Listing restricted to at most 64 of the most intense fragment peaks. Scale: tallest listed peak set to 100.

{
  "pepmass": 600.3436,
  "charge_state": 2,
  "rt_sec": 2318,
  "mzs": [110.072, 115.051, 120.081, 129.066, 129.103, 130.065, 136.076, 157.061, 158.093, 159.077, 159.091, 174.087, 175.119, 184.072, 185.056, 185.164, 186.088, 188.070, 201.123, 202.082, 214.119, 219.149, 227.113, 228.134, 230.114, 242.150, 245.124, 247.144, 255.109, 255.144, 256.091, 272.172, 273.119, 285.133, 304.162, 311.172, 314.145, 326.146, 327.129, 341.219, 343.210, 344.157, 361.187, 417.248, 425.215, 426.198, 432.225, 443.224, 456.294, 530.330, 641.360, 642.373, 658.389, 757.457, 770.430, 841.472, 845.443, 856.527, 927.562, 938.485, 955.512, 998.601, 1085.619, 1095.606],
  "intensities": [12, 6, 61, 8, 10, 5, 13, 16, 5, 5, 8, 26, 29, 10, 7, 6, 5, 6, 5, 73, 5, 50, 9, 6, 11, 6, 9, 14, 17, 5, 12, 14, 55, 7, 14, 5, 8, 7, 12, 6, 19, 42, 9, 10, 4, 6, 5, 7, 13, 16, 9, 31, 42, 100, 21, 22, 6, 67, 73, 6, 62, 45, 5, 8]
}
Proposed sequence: NSAAVVQLIER - 99%
Molecular formula: C51H90N16O17
Calculated monoisotopic mass: 1198.6670 Da
Share of listed intensity explained: 60%
Cleavages seen: 9 of 10
Peak labels:
175.119: y1
304.162: y2
417.248: y3
530.330: y4
658.389: y5
757.457: y6
856.527: y7
927.562: y8
998.601: y9
202.082: b2
273.119: b3
344.157: b4
443.224: b5
158.093: y1-NH3
641.360: y5-NH3
184.072: b2-H2O
185.056: b2-NH3
255.109: b3-H2O
256.091: b3-NH3
326.146: b4-H2O
327.129: b4-NH3
425.215: b5-H2O
426.198: b5-NH3
174.087: a2
245.124: a3
159.077: internal SA
228.134: internal VQ
230.114: internal SAA
242.150: internal QL
341.219: internal VQL

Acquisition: Enzyme: trypsin. Mass spectrometer: Q Exactive. Fragmentation method: HCD.